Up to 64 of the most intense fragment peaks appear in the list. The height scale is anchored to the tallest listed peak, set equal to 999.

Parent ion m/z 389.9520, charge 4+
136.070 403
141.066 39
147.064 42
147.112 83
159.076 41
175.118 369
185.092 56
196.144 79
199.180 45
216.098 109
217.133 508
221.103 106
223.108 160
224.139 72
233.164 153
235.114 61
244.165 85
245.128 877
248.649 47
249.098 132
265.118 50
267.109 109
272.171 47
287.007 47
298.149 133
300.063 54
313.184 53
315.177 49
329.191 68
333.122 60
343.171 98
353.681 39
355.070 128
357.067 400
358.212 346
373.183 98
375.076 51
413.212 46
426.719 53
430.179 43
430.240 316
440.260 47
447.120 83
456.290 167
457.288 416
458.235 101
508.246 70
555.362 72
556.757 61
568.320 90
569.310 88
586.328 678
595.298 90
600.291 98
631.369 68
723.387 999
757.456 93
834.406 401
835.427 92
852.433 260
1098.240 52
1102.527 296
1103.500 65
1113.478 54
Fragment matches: 147.112 [y1 +K], 244.165 [y2 +P], 457.288 [y4 +GR], 586.328 [y5 +E], 723.387 [y6 +H], 852.433 [y7 +E], 426.719 [y7²⁺], 508.246 [y8²⁺ +Y], 1102.527 [y9 +S], 600.291 [y10²⁺ +P], 245.128 [b2 +PF], 358.212 [b3 +I], 834.406 [b7], 440.260 [y4-NH3], 568.320 [y5-H2O], 569.310 [y5-NH3], 353.681 [y6-NH3²⁺], 217.133 [a2], 185.092 [internal PS], 249.098 [internal EH-H2O], 267.109 [internal EH], 343.171 [internal EGR]
Rank 1: PFIPSYEHEGRPK
Probability correct: 0.99
Mods: none | Calculated monoisotopic mass: 1555.7783 Da | Backbone bonds with an ion: 10 of 12 | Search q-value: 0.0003 | Protein: Uncharacterized protein (g.20466, A0A1B6F4J5) | Measured neutral mass: 1555.779 Da | Stretches of unproven order: P1-F2, G10-R11

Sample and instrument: Recorded for this sample: organism: Cuerna striata; material: spermatostyles (pooled from several males); extract: SDS-PAGE gel slice, in-gel tryptic digest; fraction: gel slice 3. Proteolysis was carried out with trypsin. What were the spectra measured on? Orbitrap Fusion Lumos.